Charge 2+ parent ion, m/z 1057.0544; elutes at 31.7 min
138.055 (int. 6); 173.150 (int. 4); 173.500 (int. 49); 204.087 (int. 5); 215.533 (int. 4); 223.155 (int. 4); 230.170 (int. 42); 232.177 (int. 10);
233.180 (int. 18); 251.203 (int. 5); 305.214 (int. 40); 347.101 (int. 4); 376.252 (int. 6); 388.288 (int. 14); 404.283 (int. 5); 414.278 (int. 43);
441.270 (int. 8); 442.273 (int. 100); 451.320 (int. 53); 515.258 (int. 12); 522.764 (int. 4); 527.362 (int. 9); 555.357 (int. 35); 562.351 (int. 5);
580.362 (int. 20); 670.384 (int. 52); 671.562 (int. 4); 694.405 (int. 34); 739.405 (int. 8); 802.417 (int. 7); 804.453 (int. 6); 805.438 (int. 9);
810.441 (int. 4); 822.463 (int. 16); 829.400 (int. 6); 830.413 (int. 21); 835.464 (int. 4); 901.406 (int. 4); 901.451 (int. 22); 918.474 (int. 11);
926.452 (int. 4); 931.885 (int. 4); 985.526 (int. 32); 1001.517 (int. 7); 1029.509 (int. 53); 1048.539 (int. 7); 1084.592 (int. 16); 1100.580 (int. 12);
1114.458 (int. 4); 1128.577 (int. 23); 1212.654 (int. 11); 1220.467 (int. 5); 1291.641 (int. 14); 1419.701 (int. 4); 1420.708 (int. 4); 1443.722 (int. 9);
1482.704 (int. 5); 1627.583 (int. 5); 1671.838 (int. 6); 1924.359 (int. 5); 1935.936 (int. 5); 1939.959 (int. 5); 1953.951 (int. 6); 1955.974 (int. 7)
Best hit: (tmtpro)-HIDC(cam)AQVYQNEK(tmtpro), 99%
Modified residues: a TMTpro tag on the N-terminus, carbamidomethylation on C4 and a TMTpro tag on K12
Calculated monoisotopic mass: 2112.0919 Da
Cleavages seen: 11 of 11
Order taken from the database: none
Peak assignments: 305.214 (cleaved tag), 347.101 (int(DC(cam)A)), 414.278 (a1), 442.273 (b1), 451.320 (y1), 515.258 (b6 2+), 527.362 (a2), 555.357 (b2), 562.351 (y2-H2O), 580.362 (y2), 670.384 (b3), 694.405 (y3), 802.417 (a4), 804.453 (y4-H2O), 805.438 (y4-NH3), 822.463 (y4), 830.413 (b4), 901.451 (b5), 985.526 (y5), 1001.517 (a6), 1029.509 (b6), 1048.539 (p-NH3 2+), 1084.592 (y6), 1100.580 (a7), 1128.577 (b7), 1212.654 (y7), 1291.641 (b8), 1419.701 (b9), 1420.708 (b9 13C), 1443.722 (y9), 1671.838 (y11)

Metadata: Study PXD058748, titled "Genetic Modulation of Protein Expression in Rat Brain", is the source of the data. The sample analysed here came from Rattus norvegicus. Recorded for this sample: material: whole brain. The peptides come from proteins digested with trypsin. Peptides were fragmented with HCD and the spectra were recorded on Orbitrap Fusion.